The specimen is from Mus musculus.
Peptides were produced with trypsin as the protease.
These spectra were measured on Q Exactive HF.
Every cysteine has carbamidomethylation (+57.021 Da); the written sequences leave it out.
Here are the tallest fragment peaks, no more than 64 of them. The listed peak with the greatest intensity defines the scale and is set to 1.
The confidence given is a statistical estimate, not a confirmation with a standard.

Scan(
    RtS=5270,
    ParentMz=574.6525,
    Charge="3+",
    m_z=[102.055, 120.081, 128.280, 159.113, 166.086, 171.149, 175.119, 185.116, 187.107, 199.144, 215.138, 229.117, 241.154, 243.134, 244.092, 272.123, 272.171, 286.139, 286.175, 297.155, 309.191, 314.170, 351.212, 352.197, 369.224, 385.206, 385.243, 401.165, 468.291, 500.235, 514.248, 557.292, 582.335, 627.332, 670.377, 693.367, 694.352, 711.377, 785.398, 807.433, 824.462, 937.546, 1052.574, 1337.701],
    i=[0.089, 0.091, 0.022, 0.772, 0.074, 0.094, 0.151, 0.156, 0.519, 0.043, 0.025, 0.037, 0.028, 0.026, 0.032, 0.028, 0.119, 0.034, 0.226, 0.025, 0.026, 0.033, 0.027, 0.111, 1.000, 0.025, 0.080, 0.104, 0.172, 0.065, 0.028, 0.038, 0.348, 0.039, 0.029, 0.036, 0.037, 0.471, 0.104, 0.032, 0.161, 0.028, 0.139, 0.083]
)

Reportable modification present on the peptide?
Yes. What should be reported: deamidation on N5.

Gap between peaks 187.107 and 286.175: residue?
Subtraction gives 99.068, which matches the residue mass of valine (V) (99.068).

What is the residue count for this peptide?
Number of residues: 16.

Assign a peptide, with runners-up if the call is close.
SVVVN(deam)GIDLLENVPPR - 98%

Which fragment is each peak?
175.119: y1, 272.171: y2, 369.224: y3, 185.116: y3^2, 468.291: y4, 582.335: y5, 711.377: y6, 824.462: y7, 937.546: y8, 1052.574: y9, 1337.701: y12, 187.107: b2, 286.175: b3, 385.243: b4, 557.292: b6, 670.377: b7, 785.398: b8, 351.212: y3-18, 352.197: y3-17, 693.367: y6-18, 694.352: y6-17, 807.433: y7-17, 159.113: a2, 171.149: internal VV-28, 199.144: internal VV, 215.138: internal LE-28, 229.117: internal ID, 243.134: internal LE, 244.092: internal EN, 272.123: internal VN(deam)G, 286.139: internal N(deam)GI, 314.170: internal VVN(deam), 385.206: internal VN(deam)GI, 401.165: internal N(deam)GID, 102.055: imm. E

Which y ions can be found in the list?
y1, y2, y3, y4, y5, y6, y7, y8, y9 and y12.

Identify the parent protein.
Coronin-2B (Coro2b, Q8BH44), residues 418 to 433.

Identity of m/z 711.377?
The ion y6 accounts for m/z 711.377: the last 6 residues (ENVPPR), charge 1+.